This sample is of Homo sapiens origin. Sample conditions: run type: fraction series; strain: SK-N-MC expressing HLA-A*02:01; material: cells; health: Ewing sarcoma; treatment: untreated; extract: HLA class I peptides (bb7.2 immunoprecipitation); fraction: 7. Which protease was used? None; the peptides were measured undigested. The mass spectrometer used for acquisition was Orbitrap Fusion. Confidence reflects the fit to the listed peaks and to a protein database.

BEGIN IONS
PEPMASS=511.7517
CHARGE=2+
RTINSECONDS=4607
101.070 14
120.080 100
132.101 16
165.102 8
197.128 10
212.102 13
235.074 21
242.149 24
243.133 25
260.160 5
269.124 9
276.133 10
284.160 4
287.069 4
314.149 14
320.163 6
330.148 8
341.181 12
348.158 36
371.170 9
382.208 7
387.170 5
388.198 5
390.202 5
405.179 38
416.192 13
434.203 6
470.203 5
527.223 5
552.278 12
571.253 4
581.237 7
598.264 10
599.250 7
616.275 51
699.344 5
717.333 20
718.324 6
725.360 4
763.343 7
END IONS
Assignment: M[Oxidation]SIGPNFQL [very strong]
Elemental formula: C45H71N11O14S
Calculated monoisotopic mass: 1021.4903 Da
Error: -1.4 ppm
From protein: Calponin-3 (CNN3, Q15417)
Location: 42-50
Species: Homo sapiens
Neutral mass: 1021.489 Da
Stretches of unproven order: M1-S2, P5-N6
Annotated peaks: {"132.101": "y1 +L", "260.160": "y2 +Q", "235.074": "b2 +M[Oxidation]S", "348.158": "b3 +I", "405.179": "b4 +G", "616.275": "b6 +PN", "763.343": "b7 +F", "242.149": "y2-H2O", "243.133": "y2-NH3", "390.202": "y3-NH3", "284.160": "b3-CH4SO", "330.148": "b3-H2O", "341.181": "b4-CH4SO", "387.170": "b4-H2O", "552.278": "b6-CH4SO", "598.264": "b6-H2O", "599.250": "b6-NH3", "699.344": "b7-CH4SO", "320.163": "a3", "212.102": "PN internal", "269.124": "GPN internal", "276.133": "FQ internal", "382.208": "IGPN internal", "416.192": "GPNF internal", "101.070": "immonium Q", "120.080": "immonium F"}